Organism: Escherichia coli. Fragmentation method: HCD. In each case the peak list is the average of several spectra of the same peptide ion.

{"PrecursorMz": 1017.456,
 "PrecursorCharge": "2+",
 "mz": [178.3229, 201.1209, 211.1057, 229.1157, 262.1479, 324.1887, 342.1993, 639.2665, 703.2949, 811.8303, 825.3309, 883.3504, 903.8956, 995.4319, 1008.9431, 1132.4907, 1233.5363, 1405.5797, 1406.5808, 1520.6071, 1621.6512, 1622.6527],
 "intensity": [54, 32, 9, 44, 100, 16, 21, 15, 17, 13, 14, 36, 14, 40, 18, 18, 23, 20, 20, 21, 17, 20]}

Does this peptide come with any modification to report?
Yes. Modification list: deamidation on N6.

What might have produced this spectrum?
EVLATN[Deamidated]GDTHLGGEDFDSR - 99%

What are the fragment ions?
a(2) (201.1209); b(2)-H2O (211.1057); b(2) (229.1157); y(2) (262.1479); b(3)-H2O (324.1887); b(3) (342.1993); y(5) (639.2665); y(13)++ (703.2949); y(7) (825.3309); y(9) (995.4319); y(10) (1132.4907); y(11) (1233.5363); y(13) (1405.5797); y(13) isotope (1406.5808); y(14) (1520.6071); y(15) (1621.6512); y(15) isotope (1622.6527)

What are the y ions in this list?
y2, y5, y7, y9, y10, y11, y13, y14 and y15.

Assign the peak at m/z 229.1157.
The m/z 229.1157 peak is b(2), meaning the first 2 residues (EV), charge 1+.